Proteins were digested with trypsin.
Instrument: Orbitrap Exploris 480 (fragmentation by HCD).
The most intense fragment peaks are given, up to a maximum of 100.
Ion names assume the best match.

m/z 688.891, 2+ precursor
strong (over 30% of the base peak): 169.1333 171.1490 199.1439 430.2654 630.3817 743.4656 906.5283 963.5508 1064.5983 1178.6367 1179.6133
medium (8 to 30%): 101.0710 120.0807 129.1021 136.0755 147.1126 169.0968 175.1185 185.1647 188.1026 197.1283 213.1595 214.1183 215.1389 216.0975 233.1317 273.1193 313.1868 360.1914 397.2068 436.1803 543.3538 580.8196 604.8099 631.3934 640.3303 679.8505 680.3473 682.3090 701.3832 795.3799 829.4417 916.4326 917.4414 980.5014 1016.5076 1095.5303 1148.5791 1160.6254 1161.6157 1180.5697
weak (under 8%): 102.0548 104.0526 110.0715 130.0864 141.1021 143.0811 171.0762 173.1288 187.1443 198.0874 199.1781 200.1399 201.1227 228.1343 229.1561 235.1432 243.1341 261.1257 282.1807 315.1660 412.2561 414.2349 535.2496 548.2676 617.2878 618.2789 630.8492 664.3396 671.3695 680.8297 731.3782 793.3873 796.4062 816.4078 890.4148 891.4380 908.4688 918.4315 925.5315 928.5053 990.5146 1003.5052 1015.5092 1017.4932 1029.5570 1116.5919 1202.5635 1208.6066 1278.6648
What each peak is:
  171.1490 a2
  430.2654 y4
  963.5508 y9
  1178.6367 y11
  630.3817 y6
  199.1439 b2
  743.4656 y7
  1064.5983 y10
  906.5283 y8
  216.0975 internal NT
  136.0755 immonium Y
  129.1021 y1-18
  313.1868 b3
  580.8196 y11-18^2+
  147.1126 y1
  188.1026 internal NT-28
  1161.6157 y11-17
  543.3538 y5
  1160.6254 y11-18
  397.2068 b4-17
  436.1803 internal NTGY
  273.1193 internal NTG
  214.1183 internal VN
  201.1227 internal IS
  130.0864 y1-17
  414.2349 b4
  173.1288 internal IS-28
  198.0874 internal NT-18
  630.8492 y12-17^2+
  617.2878 b6-17
  412.2561 y4-18
  229.1561 y2-17
  315.1660 internal VNT
Candidate: VVNTGYISLPSVK (prob. 99%)
Molecular formula: C63H105N15O19; Calculated monoisotopic mass: 1375.7711 Da; Intensity explained: 55%; Cleavages seen: 9 of 12; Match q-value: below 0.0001; Observed mass: 1375.767 Da; Order not fixed by the main ion series: P10-V12
Apparently also in the isolation window: VLLVDKEGAITVGAPTVEGAK (3+, m/z 689.73): b2 213.1595, y7 701.3832, y9 829.4417, b9 925.5315, y10 928.5053, y11 1029.5570